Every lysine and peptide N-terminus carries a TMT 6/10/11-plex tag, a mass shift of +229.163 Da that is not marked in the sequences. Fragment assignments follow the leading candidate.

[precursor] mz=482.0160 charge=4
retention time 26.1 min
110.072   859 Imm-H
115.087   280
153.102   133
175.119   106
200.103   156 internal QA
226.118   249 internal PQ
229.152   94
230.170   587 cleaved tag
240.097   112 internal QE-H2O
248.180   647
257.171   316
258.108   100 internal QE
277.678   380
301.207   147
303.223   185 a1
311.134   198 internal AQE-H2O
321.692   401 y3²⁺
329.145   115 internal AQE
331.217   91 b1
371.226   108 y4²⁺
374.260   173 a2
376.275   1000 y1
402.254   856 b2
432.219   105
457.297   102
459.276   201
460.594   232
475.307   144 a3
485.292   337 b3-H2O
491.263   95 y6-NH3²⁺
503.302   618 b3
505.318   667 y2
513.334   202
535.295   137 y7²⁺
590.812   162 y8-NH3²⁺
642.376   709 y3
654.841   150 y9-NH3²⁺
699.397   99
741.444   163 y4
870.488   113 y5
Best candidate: TATPQQAQEVHEK, probability 99%
Cleavages seen: 9 of 12
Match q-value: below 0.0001
Observed mass: 1924.035 Da

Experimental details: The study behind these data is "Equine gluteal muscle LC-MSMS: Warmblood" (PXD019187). The sample derives from Equus caballus. For digestion, trypsin was used. Measurements were performed with Q Exactive HF as the instrument.